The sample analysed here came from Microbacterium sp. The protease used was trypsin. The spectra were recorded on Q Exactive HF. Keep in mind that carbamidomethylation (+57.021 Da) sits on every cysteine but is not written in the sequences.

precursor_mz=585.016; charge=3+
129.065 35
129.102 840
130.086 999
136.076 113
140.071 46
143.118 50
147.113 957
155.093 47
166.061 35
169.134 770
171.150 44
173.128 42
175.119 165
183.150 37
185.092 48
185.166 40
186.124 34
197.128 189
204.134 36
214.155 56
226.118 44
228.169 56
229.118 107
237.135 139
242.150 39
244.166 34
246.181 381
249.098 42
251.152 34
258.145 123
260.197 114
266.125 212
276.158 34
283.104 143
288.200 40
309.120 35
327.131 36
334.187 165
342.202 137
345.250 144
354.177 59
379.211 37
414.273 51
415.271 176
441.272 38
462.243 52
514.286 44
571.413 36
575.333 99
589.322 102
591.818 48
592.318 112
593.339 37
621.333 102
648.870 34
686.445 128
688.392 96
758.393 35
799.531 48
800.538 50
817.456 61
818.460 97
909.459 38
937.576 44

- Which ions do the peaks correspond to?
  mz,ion
129.102,y1-18
130.086,y1-17
147.113,y1
169.134,a2
173.128,y3^2+
197.128,b2
214.155,internal QI-28
228.169,y2-18
229.118,internal ID
237.135,internal VH
242.150,internal QI
246.181,y2
251.152,internal HI
266.125,internal HQ
334.187,b3
342.202,internal IDL
345.250,y3
379.211,internal HQI
441.272,internal DLLV
462.243,b4
571.413,y5
575.333,b5
591.818,b10^2+
686.445,y6
799.531,y7
817.456,b7

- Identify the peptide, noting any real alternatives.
  PVHQIIEHIDLLVVK [near certain, 99%]

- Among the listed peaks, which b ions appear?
  b2, b3, b4, b5, b7 and b10.

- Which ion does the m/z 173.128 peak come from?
  Identity of m/z 173.128: y3^2+ - the last 3 residues (VVK), charge 2+.

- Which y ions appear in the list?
  y1, y2, y3, y5, y6 and y7.